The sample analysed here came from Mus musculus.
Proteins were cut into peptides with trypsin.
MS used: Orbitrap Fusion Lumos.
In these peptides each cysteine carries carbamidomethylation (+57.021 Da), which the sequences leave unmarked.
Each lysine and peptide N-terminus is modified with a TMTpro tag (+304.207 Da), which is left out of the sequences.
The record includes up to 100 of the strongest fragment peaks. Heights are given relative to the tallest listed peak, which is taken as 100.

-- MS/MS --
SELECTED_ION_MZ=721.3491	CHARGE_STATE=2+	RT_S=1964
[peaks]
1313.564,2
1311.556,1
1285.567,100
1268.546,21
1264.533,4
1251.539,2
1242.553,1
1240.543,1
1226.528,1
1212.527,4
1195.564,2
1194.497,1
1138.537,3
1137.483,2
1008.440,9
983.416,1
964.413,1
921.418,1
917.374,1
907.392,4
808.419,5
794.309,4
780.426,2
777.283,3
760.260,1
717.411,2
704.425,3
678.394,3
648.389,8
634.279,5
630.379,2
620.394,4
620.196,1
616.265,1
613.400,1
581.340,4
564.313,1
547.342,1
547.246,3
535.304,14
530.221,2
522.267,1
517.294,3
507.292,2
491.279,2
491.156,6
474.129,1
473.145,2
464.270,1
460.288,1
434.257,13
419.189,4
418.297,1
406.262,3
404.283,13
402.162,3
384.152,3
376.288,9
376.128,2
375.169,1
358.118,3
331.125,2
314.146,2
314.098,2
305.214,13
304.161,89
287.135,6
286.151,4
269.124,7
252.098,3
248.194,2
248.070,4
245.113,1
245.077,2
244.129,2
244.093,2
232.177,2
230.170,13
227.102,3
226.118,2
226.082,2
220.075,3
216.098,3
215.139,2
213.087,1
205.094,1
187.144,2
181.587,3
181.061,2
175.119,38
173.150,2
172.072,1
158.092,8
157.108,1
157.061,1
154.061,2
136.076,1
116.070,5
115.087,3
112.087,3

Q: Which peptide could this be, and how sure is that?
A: {"ETICSQDER": "very high, 99%"}

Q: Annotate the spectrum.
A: immonium R-NH3 (112.087), y1-H2O (157.108), y1-NH3 (158.092), y1 (175.119), internal TI-CO (187.144), internal TI (215.139), internal SQ (216.098), internal CS-CO (220.075), internal QD (244.093), internal DE (245.077), internal CS (248.070), y2-H2O (286.151), y2-NH3 (287.135), y2 (304.161), tag ion (305.214), internal SQD (331.125), internal CSQ-H2O (358.118), internal TIC (375.169), internal CSQ (376.128), y3-NH3 (402.162), a1 (406.262), y3 (419.189), b1 (434.257), internal CSQD (491.156), b2-H2O (517.294), y4-NH3 (530.221), b2 (535.304), y4 (547.246), y5-H2O (616.265), a3 (620.394), b3-H2O (630.379), y5 (634.279), b3 (648.389), y6-NH3 (777.283), a4 (780.426), y6 (794.309), b4 (808.419), y7 (907.392), y8 (1008.440), b7 (1138.537)